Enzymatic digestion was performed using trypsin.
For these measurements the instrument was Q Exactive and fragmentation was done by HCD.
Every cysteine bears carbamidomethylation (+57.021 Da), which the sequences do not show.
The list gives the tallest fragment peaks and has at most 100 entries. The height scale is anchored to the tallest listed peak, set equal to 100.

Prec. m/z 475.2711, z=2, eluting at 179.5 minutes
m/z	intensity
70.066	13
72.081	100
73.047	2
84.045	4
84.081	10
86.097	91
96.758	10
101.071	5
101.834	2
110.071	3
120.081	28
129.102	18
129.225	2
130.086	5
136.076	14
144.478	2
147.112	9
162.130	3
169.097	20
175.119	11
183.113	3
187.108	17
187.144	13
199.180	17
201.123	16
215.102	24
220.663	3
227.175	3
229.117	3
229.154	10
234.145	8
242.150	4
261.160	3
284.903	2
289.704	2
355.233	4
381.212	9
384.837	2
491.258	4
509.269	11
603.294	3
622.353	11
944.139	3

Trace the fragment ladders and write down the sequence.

Precursor (2+) at m/z 475.2711: neutral mass 948.528 Da.

y series, C-terminal end first, starting from the mass of water plus a proton (19.018):
y1 147.112: +128.094 = K
y2 234.145: +87.033 = S
y3 381.212: +147.067 = F
y4 509.269: +128.057 = Q
y5 622.353: +113.084 = L/I
Step from the last y ion to MH+: 327.18 = a gap that this step does not resolve

What the steps support is <gap 327.18>LQFSK; they leave the rest open. Any L could be I.

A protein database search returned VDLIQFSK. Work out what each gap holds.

VDL weighs 327.179, for the gap of 327.18.
The whole peptide comes to 948.528 Da, against 948.528 measured.

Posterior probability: 0.99
Fragment annotation: Imm-V at 72.08, Imm-Q-NH3 at 84.05, Imm-K-NH3 at 84.08, Imm-L/I at 86.10, Imm-Q at 101.07, Imm-F at 120.08, y1-H2O at 129.10, y1-NH3 at 130.09, y1 at 147.11, a2 at 187.11, internal-LI-CO at 199.18, internal-DL-CO at 201.12, b2 at 215.10, internal-LI at 227.18, internal-DL at 229.12, y2 at 234.15, internal-IQ at 242.15, internal-LIQ at 355.23, y3 at 381.21, y4-H2O at 491.26, y4 at 509.27, y5 at 622.35